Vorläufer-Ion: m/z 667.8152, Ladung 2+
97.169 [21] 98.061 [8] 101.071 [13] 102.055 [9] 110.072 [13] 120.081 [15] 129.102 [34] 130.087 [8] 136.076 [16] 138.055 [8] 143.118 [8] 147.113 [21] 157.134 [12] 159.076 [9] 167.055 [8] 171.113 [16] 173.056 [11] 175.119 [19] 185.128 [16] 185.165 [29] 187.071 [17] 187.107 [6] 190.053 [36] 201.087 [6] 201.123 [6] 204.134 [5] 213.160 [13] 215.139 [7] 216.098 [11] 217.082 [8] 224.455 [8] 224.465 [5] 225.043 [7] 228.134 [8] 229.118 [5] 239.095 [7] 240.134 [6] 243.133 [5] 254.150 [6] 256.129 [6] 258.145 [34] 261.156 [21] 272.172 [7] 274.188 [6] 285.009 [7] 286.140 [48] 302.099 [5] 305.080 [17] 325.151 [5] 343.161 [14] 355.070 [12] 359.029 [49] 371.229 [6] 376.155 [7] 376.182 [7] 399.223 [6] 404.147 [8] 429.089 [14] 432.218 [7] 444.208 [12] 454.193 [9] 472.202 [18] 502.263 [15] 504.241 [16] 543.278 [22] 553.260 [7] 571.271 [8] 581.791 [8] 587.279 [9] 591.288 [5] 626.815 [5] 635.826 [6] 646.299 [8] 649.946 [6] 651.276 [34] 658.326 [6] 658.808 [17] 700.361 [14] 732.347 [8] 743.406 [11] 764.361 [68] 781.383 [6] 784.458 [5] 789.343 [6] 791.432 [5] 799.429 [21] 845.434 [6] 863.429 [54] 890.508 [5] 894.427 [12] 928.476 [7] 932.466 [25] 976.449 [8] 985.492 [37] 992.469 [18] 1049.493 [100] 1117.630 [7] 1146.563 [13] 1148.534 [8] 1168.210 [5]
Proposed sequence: DGIGEVIM[Oxidation]QDGGK
Match confidence: near certain
Runners-up: none close
Elemental formula: C54H91N15O22S
Calculated monoisotopic mass: 1333.6184 Da
Precursor error: -1.9 ppm
Protein match: Intermembrane lipid transfer protein Vps13 (Vps13, A1Z713)
Annotated peaks: 101.071 is immonium Q | 102.055 is immonium E | 129.102 is y1-18 | 130.087 is y1-17 | 147.113 is y1 | 173.056 is b2 | 187.107 is y2-17 | 204.134 is y2 | 228.134 is int(GIG) | 258.145 is a3 | 261.156 is y3 | 286.140 is b3 | 325.151 is b4-18 | 343.161 is b4 | 376.182 is y4 | 399.223 is int(IGEV) | 432.218 is y8^2 | 444.208 is a5 | 454.193 is b5-18 | 472.202 is b5 | 504.241 is y5 | 543.278 is a6 | 553.260 is b6-18 | 571.271 is b6 | 581.791 is y11^2 | 587.279 is y6-64 | 651.276 is y6 | 658.808 is precursor-18^2 | 700.361 is y7-64 | 764.361 is y7 | 799.429 is y8-64 | 863.429 is y8 | 928.476 is y9-64 | 985.492 is y10-64 | 992.469 is y9 | 1049.493 is y10

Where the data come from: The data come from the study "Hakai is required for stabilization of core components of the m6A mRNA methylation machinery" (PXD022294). Sample species: Drosophila melanogaster. S2R+ cells depleted by dsRNA over 6 days, MG132 for 6 h before RIPA lysis; SILAC heavy/light lysates mixed 1:1, in-gel trypsin digestion, C18 StageTips; LC-MS/MS on Q Exactive Plus, MaxQuant quantification. Sample conditions: strain: S2R+; material: cells; genotype: control knockdown (lacZ dsRNA). The digestion used trypsin. These are HCD spectra acquired on Q Exactive Plus.